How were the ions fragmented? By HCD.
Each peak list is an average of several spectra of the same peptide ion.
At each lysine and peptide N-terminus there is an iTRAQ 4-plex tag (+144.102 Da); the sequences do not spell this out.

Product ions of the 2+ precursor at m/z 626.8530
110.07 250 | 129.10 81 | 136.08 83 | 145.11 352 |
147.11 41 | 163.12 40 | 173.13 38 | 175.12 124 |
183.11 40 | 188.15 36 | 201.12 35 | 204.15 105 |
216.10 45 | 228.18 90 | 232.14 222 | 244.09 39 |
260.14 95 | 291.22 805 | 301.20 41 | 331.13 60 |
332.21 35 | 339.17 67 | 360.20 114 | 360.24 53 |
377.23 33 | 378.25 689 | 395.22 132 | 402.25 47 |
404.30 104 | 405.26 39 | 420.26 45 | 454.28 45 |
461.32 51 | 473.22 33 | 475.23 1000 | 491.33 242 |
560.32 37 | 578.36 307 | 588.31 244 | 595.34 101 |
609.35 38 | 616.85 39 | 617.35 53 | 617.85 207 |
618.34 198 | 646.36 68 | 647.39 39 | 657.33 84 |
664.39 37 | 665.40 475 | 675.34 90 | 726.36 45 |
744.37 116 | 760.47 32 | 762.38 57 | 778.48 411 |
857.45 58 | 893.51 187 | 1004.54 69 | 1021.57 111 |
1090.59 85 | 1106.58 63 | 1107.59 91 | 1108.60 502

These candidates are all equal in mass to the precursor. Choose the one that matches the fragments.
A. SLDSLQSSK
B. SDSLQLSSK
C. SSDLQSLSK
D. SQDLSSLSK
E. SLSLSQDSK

D = SQDLSSLSK.

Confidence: 99%
Ion assignments: 291.22 [y1], 378.25 [y2], 491.33 [y3], 578.36 [y4], 665.40 [y5], 778.48 [y6], 893.51 [y7], 1021.57 [y8], 232.14 [b1], 360.20 [b2], 475.23 [b3], 588.31 [b4], 675.34 [b5], 762.38 [b6], 360.24 [y2-18], 760.47 [y6-18], 1004.54 [y8-17], 657.33 [b5-18], 744.37 [b6-18], 857.45 [b7-18], 204.15 [a1], 332.21 [a2], 560.32 [a4], 617.85 [precursor-18(2+)], 618.34 [precursor-17(2+)], 173.13 [int(LS-28)], 183.11 [int(LS-18)], 201.12 [int(LS)], 216.10 [int(QD-28)], 244.09 [int(QD)], 145.11 [tag ion]